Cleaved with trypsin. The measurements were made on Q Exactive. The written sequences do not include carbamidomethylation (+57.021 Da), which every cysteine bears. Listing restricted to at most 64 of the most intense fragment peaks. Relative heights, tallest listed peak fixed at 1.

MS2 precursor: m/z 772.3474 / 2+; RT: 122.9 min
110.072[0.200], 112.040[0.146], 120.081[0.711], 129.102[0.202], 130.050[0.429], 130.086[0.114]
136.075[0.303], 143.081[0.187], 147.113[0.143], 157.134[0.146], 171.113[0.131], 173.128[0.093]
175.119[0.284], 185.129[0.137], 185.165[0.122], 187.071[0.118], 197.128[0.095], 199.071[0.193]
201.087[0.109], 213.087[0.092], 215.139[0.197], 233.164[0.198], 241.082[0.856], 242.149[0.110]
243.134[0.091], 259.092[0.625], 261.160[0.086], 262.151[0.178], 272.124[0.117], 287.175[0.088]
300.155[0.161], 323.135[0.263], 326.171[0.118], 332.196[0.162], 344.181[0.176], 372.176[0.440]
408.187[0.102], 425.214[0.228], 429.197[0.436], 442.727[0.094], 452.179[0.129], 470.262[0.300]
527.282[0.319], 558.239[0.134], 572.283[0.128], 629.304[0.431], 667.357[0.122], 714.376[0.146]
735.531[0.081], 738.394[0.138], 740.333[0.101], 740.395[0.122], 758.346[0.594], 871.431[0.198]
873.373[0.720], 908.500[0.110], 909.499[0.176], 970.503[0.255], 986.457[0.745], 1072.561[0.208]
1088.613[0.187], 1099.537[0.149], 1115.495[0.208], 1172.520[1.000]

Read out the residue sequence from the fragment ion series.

The precursor has m/z 772.3474 and charge 2+, which gives a neutral mass of 1542.680 Da.

We read the y series from the C-terminus, starting from water plus a proton (19.018):
y1 175.119: +156.101 = R
y2 262.151: +87.032 = S
y3 425.214: +163.063 = Y
y4 572.283: +147.069 = F
y5 629.304: +57.021 = G
y6 758.346: +129.042 = E
y7 873.373: +115.027 = D
y8 986.457: +113.084 = L/I
y9 1115.495: +129.038 = E
y10 1172.520: +57.025 = G
From: last y ion; to: whole peptide (MH+); difference: 371.17 = an unresolved gap

b series, read from the N-terminus, starting from a proton (1.007):
b1 130.050: +129.043 = a gap consistent with E
b2 259.092: +129.042 = E
b3 372.176: +113.084 = L/I
b4 429.197: +57.021 = G
b5 558.239: +129.042 = E

These steps get as far as {129.043}ELGELDEGFYSR, leaving the gaps open. Read L as L or I.

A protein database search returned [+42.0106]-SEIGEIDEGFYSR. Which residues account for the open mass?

- [+42.0106]-S: calculated 129.043, observed 129.043
Whole peptide: calculated 1542.684 Da, measured 1542.680.

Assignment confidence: 99%
Peak identities: 1172.52 = y10; 241.08 = b2-H2O; 986.46 = y8; 873.37 = y7; 120.08 = immonium F; 259.09 = b2; 758.35 = y6; 372.18 = b3; 429.20 = b4; 629.30 = y5; 130.05 = b1; 136.08 = immonium Y; 175.12 = y1; 425.21 = y3; 1115.50 = y9; 215.14 = internal EI-CO; 262.15 = y2; 344.18 = a3; 300.16 = internal EIG; 558.24 = b5; 171.11 = internal IG; 572.28 = y4; 187.07 = internal GE; 408.19 = y3-NH3; 740.33 = y6-H2O; 243.13 = internal EI